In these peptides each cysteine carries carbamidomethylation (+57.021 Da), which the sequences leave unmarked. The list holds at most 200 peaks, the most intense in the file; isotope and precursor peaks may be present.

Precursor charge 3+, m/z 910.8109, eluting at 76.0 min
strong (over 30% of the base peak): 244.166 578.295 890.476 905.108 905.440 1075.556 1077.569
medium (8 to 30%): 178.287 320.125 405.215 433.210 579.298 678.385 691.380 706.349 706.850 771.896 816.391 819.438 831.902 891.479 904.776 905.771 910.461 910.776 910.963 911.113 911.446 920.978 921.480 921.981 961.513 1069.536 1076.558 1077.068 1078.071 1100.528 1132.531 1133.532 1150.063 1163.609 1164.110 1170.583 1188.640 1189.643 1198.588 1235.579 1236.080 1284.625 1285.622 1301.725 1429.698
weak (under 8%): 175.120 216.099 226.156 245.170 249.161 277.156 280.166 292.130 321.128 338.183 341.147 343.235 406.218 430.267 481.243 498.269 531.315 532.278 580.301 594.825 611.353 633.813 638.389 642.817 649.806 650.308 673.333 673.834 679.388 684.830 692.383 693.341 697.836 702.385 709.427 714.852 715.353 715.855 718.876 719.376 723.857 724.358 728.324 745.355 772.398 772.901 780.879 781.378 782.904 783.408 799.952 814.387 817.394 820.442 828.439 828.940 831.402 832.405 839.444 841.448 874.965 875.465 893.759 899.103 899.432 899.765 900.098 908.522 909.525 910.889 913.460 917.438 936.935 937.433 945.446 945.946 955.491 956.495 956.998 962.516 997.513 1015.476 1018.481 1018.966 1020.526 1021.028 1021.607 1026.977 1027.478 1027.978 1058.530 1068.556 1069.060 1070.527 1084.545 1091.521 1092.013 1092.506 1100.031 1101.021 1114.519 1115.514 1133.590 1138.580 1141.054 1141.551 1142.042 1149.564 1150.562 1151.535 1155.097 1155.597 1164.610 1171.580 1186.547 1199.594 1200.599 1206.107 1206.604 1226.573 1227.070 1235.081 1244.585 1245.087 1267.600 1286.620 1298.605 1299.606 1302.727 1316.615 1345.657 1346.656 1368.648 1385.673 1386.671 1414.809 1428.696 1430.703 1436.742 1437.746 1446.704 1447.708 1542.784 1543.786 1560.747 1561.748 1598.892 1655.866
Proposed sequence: LYQPQDATTNPSLILNAAQIPE[+14.0157]YR
P(correct): 0.90
Next best: none found
Modifications: methylation on E22
Calculated monoisotopic mass: 2729.4024 Da
Precursor error: +3.1 ppm
Cleavages seen: 19 of 23
Protein: Transaldolase B (talB, P0A871)
Order not shown by the fragments: L1-Y2, P4-D6, P11-S12
Assigned peaks:
y1	175.120
internal TN	216.099
a2	249.161
b2	277.156
internal YQ	292.130
y2	338.183
internal PQD	341.147
b3	405.215
b3 isotope	406.218
y3	481.243
y4	578.295
y4 isotope	579.298
y4 2nd isotope	580.301
y10²⁺	594.825
internal PSLILN	638.389
y5	691.380
y5 isotope	692.383
b6-NH3	728.324
b6	745.355
y14²⁺	799.952
b7	816.391
b7 isotope	817.394
y6	819.438
y6 isotope	820.442
y7	890.476
y7 isotope	891.479
b8	917.438
y8	961.513
y8 isotope	962.516
b9	1018.481
y9-NH3	1058.530
y9	1075.556
y9 isotope	1076.558
b10-H2O	1114.519
b10-H2O isotope	1115.514
b10	1132.531
b10 isotope	1133.532
y21-NH3²⁺	1155.097
y21-NH3²⁺ isotope	1155.597
y21²⁺	1163.609
y21²⁺ isotope	1164.110
y21²⁺ 2nd isotope	1164.610
y10	1188.640
y10 isotope	1189.643
b12-H2O	1298.605
b12-H2O isotope	1299.606
y11	1301.725
y11 isotope	1302.727
b12	1316.615
y12	1414.809
b13	1429.698
b13 isotope	1430.703
b14	1542.784
b14 isotope	1543.786
y14	1598.892
b15	1655.866

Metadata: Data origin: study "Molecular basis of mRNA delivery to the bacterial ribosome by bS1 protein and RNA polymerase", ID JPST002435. Species: Escherichia coli. The sample: fraction: peptide SEC fraction 7. The digestion used trypsin. Measured on Orbitrap Fusion Lumos (HCD).